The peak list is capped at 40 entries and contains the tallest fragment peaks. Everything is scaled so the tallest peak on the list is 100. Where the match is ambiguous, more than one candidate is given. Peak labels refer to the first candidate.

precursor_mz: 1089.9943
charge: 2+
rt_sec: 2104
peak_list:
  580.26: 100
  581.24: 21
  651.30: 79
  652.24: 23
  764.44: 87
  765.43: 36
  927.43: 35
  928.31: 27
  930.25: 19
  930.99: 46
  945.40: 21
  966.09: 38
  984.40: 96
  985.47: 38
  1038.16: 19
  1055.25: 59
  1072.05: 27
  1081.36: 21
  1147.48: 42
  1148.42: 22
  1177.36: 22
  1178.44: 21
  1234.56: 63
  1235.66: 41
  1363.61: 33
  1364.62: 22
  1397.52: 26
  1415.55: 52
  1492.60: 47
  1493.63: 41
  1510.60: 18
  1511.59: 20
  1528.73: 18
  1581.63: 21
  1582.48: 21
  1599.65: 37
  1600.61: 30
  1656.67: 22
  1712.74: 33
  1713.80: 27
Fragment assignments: 580.26 y5+; 651.30 y6+ +A; 764.44 y7+ +L; 927.43 y8+ +Y; 984.40 y9+ +G; 1147.48 y10+ +Y; 1234.56 y11+ +S; 1363.61 y12+ +E; 1492.60 y13+ +E; 1712.74 y15+ +GY; 930.25 y16++ +F; 966.09 y17++ +A; 945.40 b8+; 1415.55 b12+; 1528.73 b13+ +L; 1599.65 b14+ +A; 1656.67 b15+ +G; 1397.52 b12-H2O+; 1510.60 b13-H2O+; 1511.59 b13-NH3+; 1581.63 b14-H2O+; 581.24 y5+ 13C; 652.24 y6+ 13C; 765.43 y7+ 13C; 985.47 y9+ 13C; 1148.42 y10+ 13C; 1235.66 y11+ 13C; 1364.62 y12+ 13C; 1493.63 y13+ 13C; 1582.48 b14-H2O+ 13C; 1600.61 b14+ 13C; 1713.80 y15+ 13C
Peptide call: TFAFGYEESYGYLAGNYAR
Certainty: 0.99
Other candidates: none
Chemical formula: C102H135N23O31
Error: +2.1 ppm
Bonds covered: 13 of 18
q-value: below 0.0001

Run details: Species: Eubacterium limosum. Experimental condition: strain: ATCC 8486; genome: CP019962.1; material: cells; treatment: gamma-butyrobetaine as growth substrate; dose: 50 mM; medium: defined anaerobic low salt medium. Digest: trypsin. The spectra were recorded on Orbitrap Fusion. Fragment m/z values are accurate only to about 0.5.